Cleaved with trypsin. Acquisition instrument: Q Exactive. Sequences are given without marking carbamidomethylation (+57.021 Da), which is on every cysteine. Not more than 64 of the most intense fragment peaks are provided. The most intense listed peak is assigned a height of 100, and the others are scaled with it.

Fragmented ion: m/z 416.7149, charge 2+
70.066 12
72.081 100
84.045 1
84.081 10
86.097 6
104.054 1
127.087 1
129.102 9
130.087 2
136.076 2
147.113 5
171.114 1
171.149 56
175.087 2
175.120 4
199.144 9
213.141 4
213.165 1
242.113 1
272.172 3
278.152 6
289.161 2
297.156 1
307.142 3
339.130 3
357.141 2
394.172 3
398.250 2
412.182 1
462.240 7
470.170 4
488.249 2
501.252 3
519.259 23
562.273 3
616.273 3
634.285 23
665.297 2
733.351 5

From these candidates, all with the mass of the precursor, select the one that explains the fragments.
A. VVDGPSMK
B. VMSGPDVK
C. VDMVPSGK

Choice A, VVDGPSMK.

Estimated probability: 99%
Interpreted peaks:
y1	147.113
y2	278.152
y4	462.240
y5	519.259
y6	634.285
y7	733.351
b2	199.144
y1-H2O	129.102
y1-NH3	130.087
y5-H2O	501.252
y6-H2O	616.273
a2	171.149
int GPS	242.113
int DGPS	357.141
imm. P	70.066
imm. V	72.081
imm. K-NH3	84.081
imm. M	104.054